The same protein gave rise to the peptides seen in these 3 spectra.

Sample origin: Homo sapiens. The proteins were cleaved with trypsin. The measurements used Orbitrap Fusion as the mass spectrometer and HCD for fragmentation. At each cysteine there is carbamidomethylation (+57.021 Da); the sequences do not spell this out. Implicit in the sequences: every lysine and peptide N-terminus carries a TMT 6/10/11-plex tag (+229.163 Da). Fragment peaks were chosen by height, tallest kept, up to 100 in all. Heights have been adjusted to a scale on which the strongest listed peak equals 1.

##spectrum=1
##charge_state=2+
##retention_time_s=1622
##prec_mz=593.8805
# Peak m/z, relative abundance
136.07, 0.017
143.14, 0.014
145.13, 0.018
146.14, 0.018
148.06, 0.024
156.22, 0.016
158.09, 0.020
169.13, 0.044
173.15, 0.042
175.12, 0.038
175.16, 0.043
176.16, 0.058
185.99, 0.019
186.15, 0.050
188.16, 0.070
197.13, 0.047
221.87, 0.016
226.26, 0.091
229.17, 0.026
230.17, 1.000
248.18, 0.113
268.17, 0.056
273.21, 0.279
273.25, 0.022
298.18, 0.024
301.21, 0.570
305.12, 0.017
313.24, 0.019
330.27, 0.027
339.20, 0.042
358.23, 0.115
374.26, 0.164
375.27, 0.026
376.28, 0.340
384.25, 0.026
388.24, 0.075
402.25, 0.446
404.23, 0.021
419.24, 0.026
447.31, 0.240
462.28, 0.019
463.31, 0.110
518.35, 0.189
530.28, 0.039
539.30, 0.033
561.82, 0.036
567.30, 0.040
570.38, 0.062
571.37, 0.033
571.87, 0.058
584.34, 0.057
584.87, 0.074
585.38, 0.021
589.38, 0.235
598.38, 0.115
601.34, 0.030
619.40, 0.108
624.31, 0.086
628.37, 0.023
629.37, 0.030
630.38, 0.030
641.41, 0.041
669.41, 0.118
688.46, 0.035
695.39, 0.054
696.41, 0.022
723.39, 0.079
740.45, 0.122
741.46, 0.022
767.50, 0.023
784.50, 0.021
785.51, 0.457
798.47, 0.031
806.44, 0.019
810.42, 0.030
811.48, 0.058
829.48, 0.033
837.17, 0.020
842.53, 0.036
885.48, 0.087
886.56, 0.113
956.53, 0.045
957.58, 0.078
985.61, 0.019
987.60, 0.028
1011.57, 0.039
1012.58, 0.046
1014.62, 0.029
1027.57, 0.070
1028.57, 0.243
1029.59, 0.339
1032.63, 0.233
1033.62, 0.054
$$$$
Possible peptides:
* ATPVAAAK | near certain
Labelled peaks: 376.28 = y1; 447.31 = y2; 518.35 = y3; 589.38 = y4; 688.46 = y5; 785.51 = y6; 886.56 = y7; 301.21 = b1; 402.25 = b2; 598.38 = b4; 669.41 = b5; 740.45 = b6; 811.48 = b7; 571.37 = y4-H2O; 384.25 = b2-H2O; 273.21 = a1; 374.26 = a2; 570.38 = a4; 641.41 = a5; 584.87 = precursor-H2O 2+; 169.13 = int(PV-CO); 197.13 = int(PV); 268.17 = int(PVA); 298.18 = int(TPV); 339.20 = int(PVAA); 230.17 = tag ion

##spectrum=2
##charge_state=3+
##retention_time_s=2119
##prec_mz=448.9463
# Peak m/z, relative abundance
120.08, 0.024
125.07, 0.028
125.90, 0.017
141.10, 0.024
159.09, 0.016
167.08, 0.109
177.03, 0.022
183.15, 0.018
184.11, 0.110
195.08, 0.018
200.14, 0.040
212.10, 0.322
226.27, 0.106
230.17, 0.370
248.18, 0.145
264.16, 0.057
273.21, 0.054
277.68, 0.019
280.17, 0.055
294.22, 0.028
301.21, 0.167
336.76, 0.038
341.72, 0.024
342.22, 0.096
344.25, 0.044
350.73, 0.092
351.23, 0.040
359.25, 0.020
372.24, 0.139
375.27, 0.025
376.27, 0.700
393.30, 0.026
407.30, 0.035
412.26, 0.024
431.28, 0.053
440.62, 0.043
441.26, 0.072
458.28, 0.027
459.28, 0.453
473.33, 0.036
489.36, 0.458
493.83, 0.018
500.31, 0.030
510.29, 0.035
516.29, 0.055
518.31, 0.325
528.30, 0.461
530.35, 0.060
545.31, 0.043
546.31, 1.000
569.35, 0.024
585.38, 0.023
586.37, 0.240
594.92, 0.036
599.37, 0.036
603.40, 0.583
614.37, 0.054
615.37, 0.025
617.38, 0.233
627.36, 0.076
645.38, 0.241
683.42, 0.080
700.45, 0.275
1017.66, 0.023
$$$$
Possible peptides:
* AASSVPNLK | near certain
Labelled peaks: 376.27 = y1; 489.36 = y2; 603.40 = y3; 700.45 = y4; 350.73 = y4 2+; 301.21 = b1; 372.24 = b2; 459.28 = b3; 546.31 = b4; 645.38 = b5; 586.37 = y3-NH3; 683.42 = y4-NH3; 342.22 = y4-NH3 2+; 441.26 = b3-H2O; 528.30 = b4-H2O; 627.36 = b5-H2O; 273.21 = a1; 344.25 = a2; 431.28 = a3; 518.31 = a4; 617.38 = a5; 184.11 = int(PN-CO); 212.10 = int(PN); 230.17 = tag ion

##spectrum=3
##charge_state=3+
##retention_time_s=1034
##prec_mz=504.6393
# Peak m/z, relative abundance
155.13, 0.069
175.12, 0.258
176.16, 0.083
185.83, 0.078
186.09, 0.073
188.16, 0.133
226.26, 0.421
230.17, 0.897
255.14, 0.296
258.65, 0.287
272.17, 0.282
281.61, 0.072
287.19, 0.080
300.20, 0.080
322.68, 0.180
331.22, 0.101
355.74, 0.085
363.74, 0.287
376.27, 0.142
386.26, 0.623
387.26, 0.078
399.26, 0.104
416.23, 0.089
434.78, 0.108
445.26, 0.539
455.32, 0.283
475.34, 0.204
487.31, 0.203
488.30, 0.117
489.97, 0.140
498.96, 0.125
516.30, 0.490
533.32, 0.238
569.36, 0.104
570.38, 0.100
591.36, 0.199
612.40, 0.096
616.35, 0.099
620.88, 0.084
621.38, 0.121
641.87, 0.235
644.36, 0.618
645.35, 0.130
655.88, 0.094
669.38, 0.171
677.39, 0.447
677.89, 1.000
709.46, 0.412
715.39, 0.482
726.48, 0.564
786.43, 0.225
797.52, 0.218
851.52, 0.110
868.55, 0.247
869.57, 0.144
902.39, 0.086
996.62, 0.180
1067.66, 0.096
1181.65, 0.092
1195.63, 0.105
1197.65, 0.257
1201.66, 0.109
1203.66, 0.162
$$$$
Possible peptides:
* TNAQAAPKPR | near certain
Labelled peaks: 175.12 = y1; 272.17 = y2; 726.48 = y4; 363.74 = y4 2+; 797.52 = y5; 399.26 = y5 2+; 868.55 = y6; 434.78 = y6 2+; 996.62 = y7; 1067.66 = y8; 591.36 = y9 2+; 331.22 = b1; 445.26 = b2; 516.30 = b3; 644.36 = b4; 715.39 = b5; 786.43 = b6; 620.88 = b8 2+; 255.14 = y2-NH3; 612.40 = y3-NH3; 709.46 = y4-NH3; 851.52 = y6-NH3; 488.30 = a3; 498.96 = precursor-NH3 3+; 186.09 = int(NA); 455.32 = int(PK); 230.17 = tag ion; 621.38 = b8 2+ isotope

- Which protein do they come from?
  Microtubule-associated protein 1S (MAP1S, Q66K74).

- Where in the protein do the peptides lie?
  AASSVPNLK (544-552), TNAQAAPKPR (554-563), ATPVAAAK (878-885).

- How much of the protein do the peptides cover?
  27/1059 residues (3%).